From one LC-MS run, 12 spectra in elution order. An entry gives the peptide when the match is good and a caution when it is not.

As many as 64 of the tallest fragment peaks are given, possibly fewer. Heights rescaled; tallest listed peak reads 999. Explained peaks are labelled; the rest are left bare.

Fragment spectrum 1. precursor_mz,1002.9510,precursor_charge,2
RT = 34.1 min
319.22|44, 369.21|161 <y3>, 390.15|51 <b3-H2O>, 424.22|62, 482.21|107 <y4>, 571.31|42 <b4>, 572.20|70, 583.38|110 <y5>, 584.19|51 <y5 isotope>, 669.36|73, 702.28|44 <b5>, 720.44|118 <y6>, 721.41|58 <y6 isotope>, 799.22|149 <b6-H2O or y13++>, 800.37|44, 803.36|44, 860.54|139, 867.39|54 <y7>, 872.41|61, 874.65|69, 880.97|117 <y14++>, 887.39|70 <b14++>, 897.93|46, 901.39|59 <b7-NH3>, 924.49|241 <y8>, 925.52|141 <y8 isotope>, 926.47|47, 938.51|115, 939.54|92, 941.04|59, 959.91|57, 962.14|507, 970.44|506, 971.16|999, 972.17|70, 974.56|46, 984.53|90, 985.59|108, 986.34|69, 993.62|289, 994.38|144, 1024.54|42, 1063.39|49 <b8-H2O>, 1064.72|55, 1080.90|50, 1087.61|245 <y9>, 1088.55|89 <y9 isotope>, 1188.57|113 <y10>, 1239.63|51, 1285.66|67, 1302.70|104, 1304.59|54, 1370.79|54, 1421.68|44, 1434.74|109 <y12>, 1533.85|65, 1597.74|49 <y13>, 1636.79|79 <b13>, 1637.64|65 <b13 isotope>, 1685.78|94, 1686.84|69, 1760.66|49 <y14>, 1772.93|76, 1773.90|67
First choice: FPYYMN(+0.98)TYGM(+15.99)HTIHGR
Confidence: probable
Intensity explained: 34% | Measured neutral mass: 2003.887 Da

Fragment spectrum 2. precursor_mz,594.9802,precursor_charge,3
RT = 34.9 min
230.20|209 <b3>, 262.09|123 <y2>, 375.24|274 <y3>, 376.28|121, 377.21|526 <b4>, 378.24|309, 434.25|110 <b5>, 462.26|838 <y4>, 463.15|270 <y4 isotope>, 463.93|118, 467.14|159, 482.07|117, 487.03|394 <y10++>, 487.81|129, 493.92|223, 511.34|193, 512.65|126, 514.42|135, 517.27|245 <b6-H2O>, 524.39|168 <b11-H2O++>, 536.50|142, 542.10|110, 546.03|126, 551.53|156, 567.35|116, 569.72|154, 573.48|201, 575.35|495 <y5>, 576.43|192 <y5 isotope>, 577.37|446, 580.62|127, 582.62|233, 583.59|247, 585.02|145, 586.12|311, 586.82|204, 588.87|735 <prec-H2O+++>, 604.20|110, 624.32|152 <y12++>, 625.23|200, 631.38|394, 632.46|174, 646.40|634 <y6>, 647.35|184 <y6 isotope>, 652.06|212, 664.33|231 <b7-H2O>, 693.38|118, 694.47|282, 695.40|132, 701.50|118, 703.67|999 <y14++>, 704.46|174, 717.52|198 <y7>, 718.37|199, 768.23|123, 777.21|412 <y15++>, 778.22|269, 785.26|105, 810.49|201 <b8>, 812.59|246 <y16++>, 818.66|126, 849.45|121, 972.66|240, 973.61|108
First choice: TGAM(+15.99)GTFKPGTAALSISR with an M+1 precursor
Confidence: secure
Intensity explained: 51% | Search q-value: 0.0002 | Measured neutral mass: 1781.919 Da (M+1 peak)

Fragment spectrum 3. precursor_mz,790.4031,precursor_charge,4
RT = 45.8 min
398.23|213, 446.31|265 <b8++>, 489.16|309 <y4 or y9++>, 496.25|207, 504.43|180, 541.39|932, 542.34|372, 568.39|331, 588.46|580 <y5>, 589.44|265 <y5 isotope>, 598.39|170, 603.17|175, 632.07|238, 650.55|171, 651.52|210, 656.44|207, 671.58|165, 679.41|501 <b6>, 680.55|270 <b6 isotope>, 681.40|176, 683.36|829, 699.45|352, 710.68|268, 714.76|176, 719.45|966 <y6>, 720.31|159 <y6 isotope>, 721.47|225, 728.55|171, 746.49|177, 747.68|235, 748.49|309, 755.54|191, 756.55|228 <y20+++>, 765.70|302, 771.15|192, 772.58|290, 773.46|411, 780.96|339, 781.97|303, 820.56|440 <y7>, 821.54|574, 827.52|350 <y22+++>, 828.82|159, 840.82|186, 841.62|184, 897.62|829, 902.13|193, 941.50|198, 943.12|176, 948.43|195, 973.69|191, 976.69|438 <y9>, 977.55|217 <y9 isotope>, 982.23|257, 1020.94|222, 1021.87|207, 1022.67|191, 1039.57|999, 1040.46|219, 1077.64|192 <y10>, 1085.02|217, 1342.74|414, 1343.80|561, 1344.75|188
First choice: GIKENHPDVQINLHC(+57.02)HSTTGVTMVTLQK with an M+1 precursor
Confidence: uncertain
Other possibilities: GIKENHPDVQIN(+0.98)LHC(+57.02)HSTTGVTMVTLQK (outside chance); GIKENHPDVQ(+0.98)INLHC(+57.02)HSTTGVTMVTLQK (outside chance)
Measured neutral mass: 3157.583 Da (M+1 peak)

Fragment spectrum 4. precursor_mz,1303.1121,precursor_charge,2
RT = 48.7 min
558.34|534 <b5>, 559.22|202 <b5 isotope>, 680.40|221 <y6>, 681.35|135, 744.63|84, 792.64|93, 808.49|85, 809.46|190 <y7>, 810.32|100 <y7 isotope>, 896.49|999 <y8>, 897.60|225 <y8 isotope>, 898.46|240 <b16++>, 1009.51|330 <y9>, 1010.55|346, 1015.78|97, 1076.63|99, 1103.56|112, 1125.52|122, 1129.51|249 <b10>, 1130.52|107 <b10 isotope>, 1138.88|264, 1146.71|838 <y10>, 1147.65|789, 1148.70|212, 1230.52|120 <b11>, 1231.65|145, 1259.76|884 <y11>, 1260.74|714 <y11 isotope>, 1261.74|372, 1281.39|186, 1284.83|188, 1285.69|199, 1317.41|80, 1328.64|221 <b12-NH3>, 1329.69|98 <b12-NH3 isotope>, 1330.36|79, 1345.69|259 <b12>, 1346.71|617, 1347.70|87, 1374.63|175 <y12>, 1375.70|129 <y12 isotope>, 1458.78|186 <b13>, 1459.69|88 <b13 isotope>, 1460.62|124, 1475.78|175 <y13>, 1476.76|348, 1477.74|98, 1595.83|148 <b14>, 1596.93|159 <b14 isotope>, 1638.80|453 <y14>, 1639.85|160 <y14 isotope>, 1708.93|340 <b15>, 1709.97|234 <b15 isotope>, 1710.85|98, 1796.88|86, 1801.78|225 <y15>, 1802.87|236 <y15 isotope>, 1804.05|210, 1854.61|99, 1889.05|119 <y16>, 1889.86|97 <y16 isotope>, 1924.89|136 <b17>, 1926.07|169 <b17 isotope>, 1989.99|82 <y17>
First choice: SKINDGTSYYTDIHLSESGMMVR with an M+1 precursor
Confidence: probable
Other possibilities: SKIN(+0.98)DGTSYYTDIHLSESGMMVR (outside chance)
Intensity explained: 64% | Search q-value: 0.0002 | Measured neutral mass: 2604.210 Da (M+1 peak)

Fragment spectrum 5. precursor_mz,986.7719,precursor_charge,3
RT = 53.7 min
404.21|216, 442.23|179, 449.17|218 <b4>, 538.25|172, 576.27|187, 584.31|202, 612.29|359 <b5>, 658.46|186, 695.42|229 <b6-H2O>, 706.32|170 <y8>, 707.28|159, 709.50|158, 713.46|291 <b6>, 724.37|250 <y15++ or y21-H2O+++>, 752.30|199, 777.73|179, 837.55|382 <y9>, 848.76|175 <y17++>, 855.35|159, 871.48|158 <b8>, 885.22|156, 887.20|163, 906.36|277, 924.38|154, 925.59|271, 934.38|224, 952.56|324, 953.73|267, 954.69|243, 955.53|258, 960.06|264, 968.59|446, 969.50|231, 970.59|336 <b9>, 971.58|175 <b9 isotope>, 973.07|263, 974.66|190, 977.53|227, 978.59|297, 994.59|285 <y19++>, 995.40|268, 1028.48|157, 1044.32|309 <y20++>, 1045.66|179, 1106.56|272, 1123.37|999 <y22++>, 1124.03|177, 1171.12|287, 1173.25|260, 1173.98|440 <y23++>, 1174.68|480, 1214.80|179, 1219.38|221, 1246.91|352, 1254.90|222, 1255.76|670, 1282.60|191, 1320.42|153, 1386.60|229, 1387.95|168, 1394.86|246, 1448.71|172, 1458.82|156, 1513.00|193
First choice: GLDYYTGTVYETM(+15.99)LSGHESMGSVSSGGR with an M+1 precursor
Confidence: probable
Intensity explained: 29% | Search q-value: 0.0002 | Measured neutral mass: 2957.294 Da (M+1 peak)

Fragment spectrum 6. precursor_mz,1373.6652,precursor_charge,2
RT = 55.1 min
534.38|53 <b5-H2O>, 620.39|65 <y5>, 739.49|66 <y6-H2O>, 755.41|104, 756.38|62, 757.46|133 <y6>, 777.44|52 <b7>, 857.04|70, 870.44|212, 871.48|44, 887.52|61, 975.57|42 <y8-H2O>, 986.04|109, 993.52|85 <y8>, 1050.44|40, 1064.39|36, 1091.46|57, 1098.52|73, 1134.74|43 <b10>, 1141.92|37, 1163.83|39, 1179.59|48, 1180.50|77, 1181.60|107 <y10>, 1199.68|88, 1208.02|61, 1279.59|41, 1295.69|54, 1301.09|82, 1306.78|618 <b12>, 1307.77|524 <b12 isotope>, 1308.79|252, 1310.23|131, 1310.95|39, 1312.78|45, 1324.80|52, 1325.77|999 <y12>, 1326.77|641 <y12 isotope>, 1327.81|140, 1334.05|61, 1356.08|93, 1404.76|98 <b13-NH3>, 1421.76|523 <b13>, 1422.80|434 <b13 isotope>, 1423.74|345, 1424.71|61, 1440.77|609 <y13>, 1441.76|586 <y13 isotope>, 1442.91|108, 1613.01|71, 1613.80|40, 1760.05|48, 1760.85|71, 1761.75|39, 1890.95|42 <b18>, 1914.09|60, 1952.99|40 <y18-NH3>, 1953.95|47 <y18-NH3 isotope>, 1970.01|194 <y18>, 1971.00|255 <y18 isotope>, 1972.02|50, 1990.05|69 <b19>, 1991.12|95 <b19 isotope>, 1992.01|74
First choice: TATFMPKPIFGDN(+0.98)GSGMHVHSSLWK
Confidence: secure
Intensity explained: 67% | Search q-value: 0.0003 | Measured neutral mass: 2745.316 Da

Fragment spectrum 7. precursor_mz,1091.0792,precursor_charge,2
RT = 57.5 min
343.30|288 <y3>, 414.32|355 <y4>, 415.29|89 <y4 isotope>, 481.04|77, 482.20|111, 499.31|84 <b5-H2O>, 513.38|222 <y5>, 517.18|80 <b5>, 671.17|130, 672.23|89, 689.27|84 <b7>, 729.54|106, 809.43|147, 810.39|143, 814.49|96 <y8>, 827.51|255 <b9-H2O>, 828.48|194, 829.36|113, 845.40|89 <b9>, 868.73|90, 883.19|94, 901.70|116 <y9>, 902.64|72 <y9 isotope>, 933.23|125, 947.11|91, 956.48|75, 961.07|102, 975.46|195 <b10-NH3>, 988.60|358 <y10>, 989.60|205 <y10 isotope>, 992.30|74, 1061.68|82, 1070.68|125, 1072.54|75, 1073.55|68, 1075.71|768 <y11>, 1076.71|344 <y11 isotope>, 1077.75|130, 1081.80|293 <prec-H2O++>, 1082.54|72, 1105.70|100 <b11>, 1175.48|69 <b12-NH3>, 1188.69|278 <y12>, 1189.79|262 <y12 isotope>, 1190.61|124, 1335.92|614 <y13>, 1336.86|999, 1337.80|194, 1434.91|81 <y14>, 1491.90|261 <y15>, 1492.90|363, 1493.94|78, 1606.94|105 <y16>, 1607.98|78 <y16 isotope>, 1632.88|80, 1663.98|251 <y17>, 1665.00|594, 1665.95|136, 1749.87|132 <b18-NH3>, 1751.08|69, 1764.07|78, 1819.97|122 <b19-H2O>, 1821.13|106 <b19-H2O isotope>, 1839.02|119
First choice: QTSTVGDGVFLSSSTTVVAPVK with an M+1 precursor
Confidence: secure
Intensity explained: 56% | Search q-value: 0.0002 | Measured neutral mass: 2180.144 Da (M+1 peak)

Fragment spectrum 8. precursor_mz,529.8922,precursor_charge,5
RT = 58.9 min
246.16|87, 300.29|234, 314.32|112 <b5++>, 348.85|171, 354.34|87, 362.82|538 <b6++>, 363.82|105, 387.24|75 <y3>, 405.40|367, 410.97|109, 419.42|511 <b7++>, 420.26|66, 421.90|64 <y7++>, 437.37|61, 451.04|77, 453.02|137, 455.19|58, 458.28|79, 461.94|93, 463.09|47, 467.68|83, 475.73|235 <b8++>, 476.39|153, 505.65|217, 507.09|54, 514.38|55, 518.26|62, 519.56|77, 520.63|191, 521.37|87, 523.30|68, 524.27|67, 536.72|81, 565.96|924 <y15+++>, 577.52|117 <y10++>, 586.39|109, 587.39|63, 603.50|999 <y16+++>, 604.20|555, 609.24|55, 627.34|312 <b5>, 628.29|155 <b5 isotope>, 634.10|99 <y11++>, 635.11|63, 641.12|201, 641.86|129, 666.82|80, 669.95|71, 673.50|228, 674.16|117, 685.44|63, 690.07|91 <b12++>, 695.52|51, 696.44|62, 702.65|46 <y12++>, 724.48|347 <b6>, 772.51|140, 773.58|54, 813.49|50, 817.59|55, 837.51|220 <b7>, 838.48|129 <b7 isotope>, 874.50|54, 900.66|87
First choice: LVHNYPLLSGFHLPVDVEKVPDR with an M+1 precursor
Confidence: secure
Intensity explained: 49% | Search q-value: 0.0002 | Measured neutral mass: 2644.425 Da (M+1 peak)

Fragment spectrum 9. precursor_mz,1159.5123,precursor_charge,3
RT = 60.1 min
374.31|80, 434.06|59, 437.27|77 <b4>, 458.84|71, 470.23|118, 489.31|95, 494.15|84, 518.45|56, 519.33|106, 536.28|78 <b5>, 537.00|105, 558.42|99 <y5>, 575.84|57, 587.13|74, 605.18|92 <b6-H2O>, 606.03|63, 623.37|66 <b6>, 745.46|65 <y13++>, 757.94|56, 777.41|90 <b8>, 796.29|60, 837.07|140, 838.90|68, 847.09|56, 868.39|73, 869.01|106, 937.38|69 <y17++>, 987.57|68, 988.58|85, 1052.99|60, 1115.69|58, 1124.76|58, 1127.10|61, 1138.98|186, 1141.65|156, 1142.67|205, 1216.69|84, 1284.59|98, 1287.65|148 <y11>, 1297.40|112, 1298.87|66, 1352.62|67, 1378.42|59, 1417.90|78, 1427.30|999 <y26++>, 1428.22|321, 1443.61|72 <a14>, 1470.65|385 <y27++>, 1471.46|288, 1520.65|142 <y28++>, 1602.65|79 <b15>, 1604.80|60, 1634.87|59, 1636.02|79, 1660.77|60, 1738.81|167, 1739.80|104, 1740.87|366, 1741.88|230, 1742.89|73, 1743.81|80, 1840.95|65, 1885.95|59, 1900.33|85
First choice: GTMFVSPGEDTYEGMVVGEN(+0.98)SRPDDMDVNPTK with an M+1 precursor
Confidence: favoured
Other possibilities: GTMFVSPGEDTYEGMVVGENSRPDDMDVN(+0.98)PTK with an M+1 precursor (outside chance)
Measured neutral mass: 3475.515 Da (M+1 peak)

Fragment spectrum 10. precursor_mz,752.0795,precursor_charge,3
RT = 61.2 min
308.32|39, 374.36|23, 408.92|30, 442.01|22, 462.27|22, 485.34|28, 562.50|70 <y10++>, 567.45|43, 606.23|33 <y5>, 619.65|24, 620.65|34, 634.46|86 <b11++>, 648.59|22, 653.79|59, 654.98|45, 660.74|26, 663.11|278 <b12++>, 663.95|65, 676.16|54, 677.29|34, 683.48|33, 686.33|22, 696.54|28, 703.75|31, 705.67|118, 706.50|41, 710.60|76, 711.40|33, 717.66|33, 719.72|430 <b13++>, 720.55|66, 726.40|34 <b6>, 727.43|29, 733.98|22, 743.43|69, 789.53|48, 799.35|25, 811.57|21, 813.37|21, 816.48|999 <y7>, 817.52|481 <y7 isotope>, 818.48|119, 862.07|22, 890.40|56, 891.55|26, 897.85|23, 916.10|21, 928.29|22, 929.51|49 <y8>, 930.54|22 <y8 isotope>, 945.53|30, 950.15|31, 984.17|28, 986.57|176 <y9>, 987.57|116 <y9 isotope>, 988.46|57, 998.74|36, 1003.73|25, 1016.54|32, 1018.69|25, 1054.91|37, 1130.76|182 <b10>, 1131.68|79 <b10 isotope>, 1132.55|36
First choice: LREILTFAADHGIPLMQATR with an M+1 precursor
Confidence: secure
Intensity explained: 61% | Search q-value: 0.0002 | Measured neutral mass: 2253.217 Da (M+1 peak)

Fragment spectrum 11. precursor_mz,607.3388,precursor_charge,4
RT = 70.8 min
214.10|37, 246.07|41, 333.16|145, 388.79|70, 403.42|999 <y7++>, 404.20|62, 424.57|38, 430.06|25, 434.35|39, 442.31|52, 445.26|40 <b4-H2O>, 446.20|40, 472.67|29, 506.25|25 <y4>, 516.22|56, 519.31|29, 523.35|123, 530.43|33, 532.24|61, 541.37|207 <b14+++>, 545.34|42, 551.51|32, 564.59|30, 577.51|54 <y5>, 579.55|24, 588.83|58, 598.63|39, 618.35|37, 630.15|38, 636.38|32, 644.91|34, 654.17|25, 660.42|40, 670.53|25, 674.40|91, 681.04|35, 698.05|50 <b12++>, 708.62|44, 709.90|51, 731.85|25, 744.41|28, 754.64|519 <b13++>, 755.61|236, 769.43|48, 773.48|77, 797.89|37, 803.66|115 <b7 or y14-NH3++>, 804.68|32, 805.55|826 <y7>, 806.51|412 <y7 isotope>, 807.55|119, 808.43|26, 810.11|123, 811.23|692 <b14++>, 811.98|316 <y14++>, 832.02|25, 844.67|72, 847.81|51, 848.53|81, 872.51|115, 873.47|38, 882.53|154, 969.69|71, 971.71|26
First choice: LHPDVLQIHDPELIPMALVFK with an M+1 precursor
Confidence: probable
Intensity explained: 59% | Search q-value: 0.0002 | Measured neutral mass: 2425.326 Da (M+1 peak)

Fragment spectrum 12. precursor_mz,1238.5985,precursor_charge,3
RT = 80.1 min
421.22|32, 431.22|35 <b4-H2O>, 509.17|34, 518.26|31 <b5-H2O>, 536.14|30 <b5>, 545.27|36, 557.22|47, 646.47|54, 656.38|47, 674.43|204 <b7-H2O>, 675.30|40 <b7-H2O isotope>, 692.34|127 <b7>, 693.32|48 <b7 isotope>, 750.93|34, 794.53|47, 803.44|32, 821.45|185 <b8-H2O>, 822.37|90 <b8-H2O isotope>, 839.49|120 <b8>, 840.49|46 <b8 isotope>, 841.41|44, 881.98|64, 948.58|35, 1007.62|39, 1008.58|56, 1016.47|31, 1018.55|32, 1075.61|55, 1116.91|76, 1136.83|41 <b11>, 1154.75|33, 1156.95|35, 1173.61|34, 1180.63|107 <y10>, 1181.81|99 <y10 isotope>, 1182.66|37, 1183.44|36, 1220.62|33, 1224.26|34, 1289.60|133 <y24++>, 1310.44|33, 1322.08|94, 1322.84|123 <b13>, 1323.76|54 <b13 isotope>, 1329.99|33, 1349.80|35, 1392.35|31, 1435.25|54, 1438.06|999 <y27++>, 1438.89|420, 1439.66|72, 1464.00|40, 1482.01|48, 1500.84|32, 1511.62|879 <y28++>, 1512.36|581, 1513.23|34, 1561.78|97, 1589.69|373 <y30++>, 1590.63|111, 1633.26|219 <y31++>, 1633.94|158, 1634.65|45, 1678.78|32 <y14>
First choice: ETAFSGVFPTVADLEAAGATVFVHDPMFTDEELAK with an M+1 precursor
Confidence: probable
Intensity explained: 58% | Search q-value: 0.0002 | Measured neutral mass: 3712.774 Da (M+1 peak)

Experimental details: The sample material stems from Cutibacterium granulosum DSM 20700. Proteins were subjected to digestion with trypsin. Instrument: Orbitrap Fusion Lumos, CID. MS2 resolution: low (0.5 m/z tolerance).